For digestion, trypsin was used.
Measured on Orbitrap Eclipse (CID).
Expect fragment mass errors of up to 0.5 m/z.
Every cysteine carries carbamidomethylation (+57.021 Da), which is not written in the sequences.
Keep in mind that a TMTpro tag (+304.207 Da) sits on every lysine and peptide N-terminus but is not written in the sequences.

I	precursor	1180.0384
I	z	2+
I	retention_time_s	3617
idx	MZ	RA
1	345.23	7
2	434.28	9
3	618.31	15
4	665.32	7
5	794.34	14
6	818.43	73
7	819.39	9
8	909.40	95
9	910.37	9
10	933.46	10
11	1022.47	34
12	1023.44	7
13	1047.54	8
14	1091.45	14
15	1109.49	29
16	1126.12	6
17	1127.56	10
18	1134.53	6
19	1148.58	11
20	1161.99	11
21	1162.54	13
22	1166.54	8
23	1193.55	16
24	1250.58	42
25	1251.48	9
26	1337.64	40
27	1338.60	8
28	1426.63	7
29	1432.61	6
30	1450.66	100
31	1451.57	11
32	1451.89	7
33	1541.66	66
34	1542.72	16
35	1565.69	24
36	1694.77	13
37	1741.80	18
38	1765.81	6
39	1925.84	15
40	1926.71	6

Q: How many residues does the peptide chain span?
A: A total of 19 residues.

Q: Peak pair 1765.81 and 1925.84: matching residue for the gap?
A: The interval measures 160.03 and matches cysteine (C) with carbamidomethylation, residue mass 160.03.

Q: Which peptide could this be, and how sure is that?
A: ECAEDLSGPYDAESADAVR, 0.99

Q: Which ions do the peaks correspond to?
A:
mz,ion
1450.66,y(14)+
909.40,b(5)+
818.43,y(8)+
1541.66,b(11)+
1250.58,y(12)+
1337.64,y(13)+
1022.47,b(6)+
1109.49,b(7)+
1565.69,y(15)+
1741.80,b(13)+
1193.55,y(11)+
1542.72,b(11)+ 13C
1925.84,y(18)+
618.31,y(6)+
794.34,b(4)+
1091.45,b(7)-H2O+
1694.77,y(16)+
1148.58,b(8)-H2O+
1451.57,y(14)+ 13C
933.46,y(9)+
434.28,b(1)+
819.39,y(8)+ 13C
910.37,b(5)+ 13C
1251.48,y(12)+ 13C
1338.60,y(13)+ 13C
1166.54,b(8)+
1426.63,b(10)+
665.32,b(3)+
345.23,y(3)+
1023.44,b(6)+ 13C
1765.81,y(17)+
1926.71,y(18)+ 13C
1432.61,y(14)-H2O+

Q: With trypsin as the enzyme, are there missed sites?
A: No, none.

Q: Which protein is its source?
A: AAA+ ATPase domain-containing protein (KY5_5107c, A0A291QFB1), residues 429 to 447.